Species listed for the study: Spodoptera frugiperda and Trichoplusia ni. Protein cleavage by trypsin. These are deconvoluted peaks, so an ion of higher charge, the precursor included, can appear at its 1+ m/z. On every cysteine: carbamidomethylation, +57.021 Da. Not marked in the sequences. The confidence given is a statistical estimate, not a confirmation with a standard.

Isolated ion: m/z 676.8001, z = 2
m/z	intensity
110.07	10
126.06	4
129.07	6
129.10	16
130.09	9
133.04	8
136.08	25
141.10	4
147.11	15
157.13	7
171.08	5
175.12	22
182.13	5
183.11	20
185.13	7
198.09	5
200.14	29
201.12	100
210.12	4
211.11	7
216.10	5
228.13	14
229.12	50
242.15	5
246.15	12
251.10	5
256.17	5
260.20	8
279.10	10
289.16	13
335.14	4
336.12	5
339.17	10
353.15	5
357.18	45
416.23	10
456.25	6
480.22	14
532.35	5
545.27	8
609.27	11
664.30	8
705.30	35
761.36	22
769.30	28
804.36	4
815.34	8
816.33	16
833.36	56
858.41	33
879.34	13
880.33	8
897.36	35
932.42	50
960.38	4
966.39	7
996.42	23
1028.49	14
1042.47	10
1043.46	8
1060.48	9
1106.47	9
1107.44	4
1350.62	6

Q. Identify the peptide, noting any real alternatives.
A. DLQVQCESM[+15.9949]AR (secure, 99%)

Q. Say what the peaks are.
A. {"175.12": "y1", "246.15": "y2", "480.22": "y4", "609.27": "y5", "769.30": "y6", "897.36": "y7", "996.42": "y8", "229.12": "b2", "357.18": "b3", "456.25": "b4", "1107.44": "b9", "416.23": "y4-CH4SO", "545.27": "y5-CH4SO", "705.30": "y6-CH4SO", "833.36": "y7-CH4SO", "879.34": "y7-H2O", "880.33": "y7-NH3", "932.42": "y8-CH4SO", "1060.48": "y9-CH4SO", "1106.47": "y9-H2O", "211.11": "b2-H2O", "339.17": "b3-H2O", "201.12": "a2", "200.14": "int(QV-CO)", "228.13": "int(QV)", "242.15": "int(LQ)", "133.04": "imm. C(cam)"}

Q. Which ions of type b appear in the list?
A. b2, b3, b4 and b9.

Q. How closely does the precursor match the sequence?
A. The m/z should be 676.8003 in theory, so the error is -0.3 ppm.